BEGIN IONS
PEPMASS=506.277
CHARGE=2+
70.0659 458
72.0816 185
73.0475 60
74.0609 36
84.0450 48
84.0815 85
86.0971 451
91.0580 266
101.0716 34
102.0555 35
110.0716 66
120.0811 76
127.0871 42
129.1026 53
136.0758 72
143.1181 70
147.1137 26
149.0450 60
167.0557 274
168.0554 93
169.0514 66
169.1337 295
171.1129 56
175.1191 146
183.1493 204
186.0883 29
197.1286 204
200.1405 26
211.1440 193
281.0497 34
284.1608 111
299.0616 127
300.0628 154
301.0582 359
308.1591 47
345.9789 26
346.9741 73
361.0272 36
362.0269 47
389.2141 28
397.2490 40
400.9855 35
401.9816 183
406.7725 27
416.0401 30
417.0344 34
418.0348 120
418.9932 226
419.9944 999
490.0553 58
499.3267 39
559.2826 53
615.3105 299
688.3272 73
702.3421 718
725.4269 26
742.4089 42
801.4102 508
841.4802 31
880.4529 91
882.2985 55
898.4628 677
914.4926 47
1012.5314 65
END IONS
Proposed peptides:
* IPVSPEVDR, firm
Mods: none; Formula: C44H74N12O15; Calculated mass: 1010.5397 Da; Bonds covered: 6 of 8; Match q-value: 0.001; From protein: Lipoyl synthase (lipA, Q9HX25); Protein positions: 52-60; Species: Pseudomonas aeruginosa; Precursor neutral mass: 1010.539 Da; Order not shown by the fragments: P5-E6, V7-D8
Marked peaks: 70.0659 = P immonium, 72.0816 = V immonium, 84.0450 = E-H2O immonium, 86.0971 = L/I immonium, 102.0555 = E immonium, 169.1337 = int. PV-CO, 175.1191 = y1, 183.1493 = a2, 197.1286 = int. PV, 211.1440 = b2, 284.1608 = int. PVS, 308.1591 = y5++, 389.2141 = y3, 397.2490 = b4, 615.3105 = y5, 702.3421 = y6, 801.4102 = y7, 880.4529 = y8-H2O, 898.4628 = y8

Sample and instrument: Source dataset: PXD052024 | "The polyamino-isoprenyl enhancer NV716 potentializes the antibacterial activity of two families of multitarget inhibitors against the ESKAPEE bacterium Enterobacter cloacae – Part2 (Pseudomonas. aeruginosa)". Sample origin: Pseudomonas aeruginosa BWHPSA046. Conditions of this sample: strain: PAO1; material: total cell lysate; extract: streptavidin enrichment of desthiobiotin-clicked proteins. The peptides result from digestion with trypsin. Recorded on Q Exactive Plus. Fragments with a clear isotope pattern were recalculated as singly charged ions.